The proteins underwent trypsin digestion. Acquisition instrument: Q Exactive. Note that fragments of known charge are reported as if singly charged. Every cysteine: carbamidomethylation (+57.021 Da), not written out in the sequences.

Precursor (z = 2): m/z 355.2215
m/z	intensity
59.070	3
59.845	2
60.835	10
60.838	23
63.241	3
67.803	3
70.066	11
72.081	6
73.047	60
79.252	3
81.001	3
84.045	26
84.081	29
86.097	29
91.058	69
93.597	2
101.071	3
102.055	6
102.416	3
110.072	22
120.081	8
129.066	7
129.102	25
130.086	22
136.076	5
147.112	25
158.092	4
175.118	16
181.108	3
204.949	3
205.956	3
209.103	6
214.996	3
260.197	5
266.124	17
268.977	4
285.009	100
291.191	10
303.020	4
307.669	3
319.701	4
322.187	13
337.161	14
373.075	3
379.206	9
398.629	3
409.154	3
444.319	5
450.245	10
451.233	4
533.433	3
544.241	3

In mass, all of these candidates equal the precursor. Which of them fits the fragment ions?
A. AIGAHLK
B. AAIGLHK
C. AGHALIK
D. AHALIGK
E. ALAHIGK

Answer: C
Matched b and y ions: 4 for A, 2 for B, 9 for C, 3 for D and 2 for E.

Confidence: almost certain
Assignments: imm(K-17) 84.081, imm(L/I) 86.097, a2 101.071, imm(H) 110.072, b2 129.066, y1-18 129.102, y1-17 130.086, y1 147.112, y2 260.197, b3 266.124, y5^2 291.191, y6^2 319.701, HAL internal 322.187, b4 337.161, GHAL internal 379.206, y4 444.319, b5 450.245